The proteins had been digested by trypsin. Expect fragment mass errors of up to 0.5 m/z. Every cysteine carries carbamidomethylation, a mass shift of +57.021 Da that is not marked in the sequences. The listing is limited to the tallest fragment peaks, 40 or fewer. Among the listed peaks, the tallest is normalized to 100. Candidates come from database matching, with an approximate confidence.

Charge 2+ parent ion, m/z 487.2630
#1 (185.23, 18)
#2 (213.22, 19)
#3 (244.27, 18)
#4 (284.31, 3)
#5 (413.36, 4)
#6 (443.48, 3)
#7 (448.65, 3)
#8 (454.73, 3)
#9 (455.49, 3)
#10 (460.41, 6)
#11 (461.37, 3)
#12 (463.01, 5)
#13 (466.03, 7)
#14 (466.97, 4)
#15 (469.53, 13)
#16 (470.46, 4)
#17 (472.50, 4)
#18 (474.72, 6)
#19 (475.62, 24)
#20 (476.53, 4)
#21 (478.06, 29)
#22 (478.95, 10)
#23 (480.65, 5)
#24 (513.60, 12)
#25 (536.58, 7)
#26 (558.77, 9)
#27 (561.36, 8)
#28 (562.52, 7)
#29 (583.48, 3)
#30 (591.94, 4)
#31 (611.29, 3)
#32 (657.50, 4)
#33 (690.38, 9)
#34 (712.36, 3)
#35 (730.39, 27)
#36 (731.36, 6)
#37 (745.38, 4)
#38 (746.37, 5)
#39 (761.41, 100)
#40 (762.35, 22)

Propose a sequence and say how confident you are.
VIAETTDPK
Estimated probability: 99%

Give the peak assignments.
185.23 -> a2 | 213.22 -> b2 | 244.27 -> y2 | 284.31 -> b3 | 413.36 -> b4 | 460.41 -> y4 | 561.36 -> y5 | 690.38 -> y6 | 712.36 -> b7-H2O | 730.39 -> b7 | 731.36 -> b7 M+1 | 761.41 -> y7 | 762.35 -> y7 M+1

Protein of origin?
Eukaryotic translation initiation factor 4 gamma 1 (A0A8W8KB31), residues 883 to 891 (other genes whose proteins hold it: 2).